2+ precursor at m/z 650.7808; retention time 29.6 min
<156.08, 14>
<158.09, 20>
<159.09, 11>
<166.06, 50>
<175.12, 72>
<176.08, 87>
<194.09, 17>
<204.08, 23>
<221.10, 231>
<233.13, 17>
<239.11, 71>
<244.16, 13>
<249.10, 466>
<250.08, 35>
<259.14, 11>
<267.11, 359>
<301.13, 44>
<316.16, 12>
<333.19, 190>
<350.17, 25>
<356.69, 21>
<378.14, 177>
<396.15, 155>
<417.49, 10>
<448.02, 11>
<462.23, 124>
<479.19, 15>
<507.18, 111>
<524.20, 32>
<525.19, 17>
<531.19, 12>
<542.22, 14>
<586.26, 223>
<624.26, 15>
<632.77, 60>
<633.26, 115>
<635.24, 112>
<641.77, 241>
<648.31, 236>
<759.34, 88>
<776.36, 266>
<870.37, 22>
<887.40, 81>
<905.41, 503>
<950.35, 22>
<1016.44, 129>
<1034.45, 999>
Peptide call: EHEEQWEGTR - confident, 99%
PTMs: none | Precursor error: -0.7 ppm | Matched intensity: 84% | Bond coverage: 8 of 9 | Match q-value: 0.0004 | Species: Arabidopsis thaliana | Order not fixed by the main ion series: G8-T9
Fragment annotation:
  1034.45 y8
  905.41 y7
  249.10 b2-H2O
  267.11 b2
  776.36 y6
  641.77 parent-H2O^2
  648.31 y5
  586.26 y9^2
  333.19 y3
  378.14 b3-H2O
  396.15 b3
  1016.44 y8-H2O
  462.23 y4
  635.24 b5-H2O
  507.18 b4-H2O
  759.34 y6-NH3
  887.40 y7-H2O
  175.12 y1
  239.11 a2
  950.35 b7-H2O
  158.09 y1-NH3
  525.19 b4
  316.16 y3-NH3
  259.14 y2-NH3
  159.09 imm W

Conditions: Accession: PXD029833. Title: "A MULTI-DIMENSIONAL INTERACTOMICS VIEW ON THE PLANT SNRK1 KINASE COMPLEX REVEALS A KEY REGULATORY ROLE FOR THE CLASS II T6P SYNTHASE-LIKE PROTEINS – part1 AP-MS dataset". Origin (species): Arabidopsis thaliana. Digestion protease: trypsin.